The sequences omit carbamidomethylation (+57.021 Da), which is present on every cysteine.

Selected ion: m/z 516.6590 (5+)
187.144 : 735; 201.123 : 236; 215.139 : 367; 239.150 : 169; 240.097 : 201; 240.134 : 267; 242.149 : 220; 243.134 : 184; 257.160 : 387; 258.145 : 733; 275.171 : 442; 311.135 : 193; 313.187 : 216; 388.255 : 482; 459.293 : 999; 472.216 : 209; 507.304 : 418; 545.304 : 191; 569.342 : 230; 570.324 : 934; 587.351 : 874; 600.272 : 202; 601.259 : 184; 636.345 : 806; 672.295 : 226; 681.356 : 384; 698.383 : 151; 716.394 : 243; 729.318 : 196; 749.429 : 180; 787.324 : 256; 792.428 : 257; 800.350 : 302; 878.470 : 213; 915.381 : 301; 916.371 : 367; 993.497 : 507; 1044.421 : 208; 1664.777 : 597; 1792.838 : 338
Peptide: KIQHEIEDAEERADQAEQALQK - almost certain, 99%
Formula: C107H175N33O41
Bond coverage: 12 of 21
Observed mass: 2578.259 Da
Residues the ladder does not order: K1-H4, A9-D14, Q21-K22
Marked peaks:
215.14	int. EI-CO
242.15	int. IQ
243.13	int. EI
257.16	y2-H2O
258.15	y2-NH3
275.17	y2
313.19	int. QAL
388.26	y3
459.29	y4
472.22	int. ERAD
507.30	b4
570.32	y5-NH3
587.35	y5
636.35	b5
698.38	y6-H2O
716.39	y6
749.43	b6
878.47	b7
993.50	b8
1664.78	b14
1792.84	b15

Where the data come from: The origin of the sample is Schistosoma mansoni. Recorded for this sample: material: esophageal fragment; time: adult, 45 days after mouse infection. The sample was digested using trypsin.